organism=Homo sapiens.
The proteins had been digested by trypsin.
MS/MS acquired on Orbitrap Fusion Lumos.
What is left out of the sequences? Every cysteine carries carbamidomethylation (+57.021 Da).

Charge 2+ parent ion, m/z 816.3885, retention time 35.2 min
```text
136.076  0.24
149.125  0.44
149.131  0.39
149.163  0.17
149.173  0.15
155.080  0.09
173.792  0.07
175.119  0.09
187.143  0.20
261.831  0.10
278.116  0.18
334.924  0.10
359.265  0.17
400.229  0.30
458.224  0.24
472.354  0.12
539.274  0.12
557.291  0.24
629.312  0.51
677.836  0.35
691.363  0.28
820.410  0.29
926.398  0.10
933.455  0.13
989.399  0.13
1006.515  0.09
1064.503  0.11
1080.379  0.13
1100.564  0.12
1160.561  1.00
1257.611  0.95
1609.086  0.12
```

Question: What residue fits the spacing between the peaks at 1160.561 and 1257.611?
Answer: The match is proline (P): gap 97.050, residue mass 97.053.

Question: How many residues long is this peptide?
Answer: 15 residues long.

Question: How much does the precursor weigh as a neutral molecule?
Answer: Neutral mass = 2 × (m/z − 1.00728) = 1630.762 Da.

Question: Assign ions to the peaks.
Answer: 1160.561: y10, 1257.611: y11, 629.312: y11++, 677.836: y12++, 400.229: y3, 820.410: y7, 691.363: y6, 136.076: imm Y, 278.116: b3, 175.119: y1, 155.080: GP internal

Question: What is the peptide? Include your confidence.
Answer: YGGPPPGWEGPHPQR
Match probability: 99%
Runners-up: none

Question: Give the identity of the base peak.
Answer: At m/z 1160.561: y10, corresponding to the last 10 residues (PGWEGPHPQR), charge 1+.

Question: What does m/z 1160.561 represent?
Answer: The ion at m/z 1160.561 is y10, corresponding to the last 10 residues (PGWEGPHPQR), charge 1+.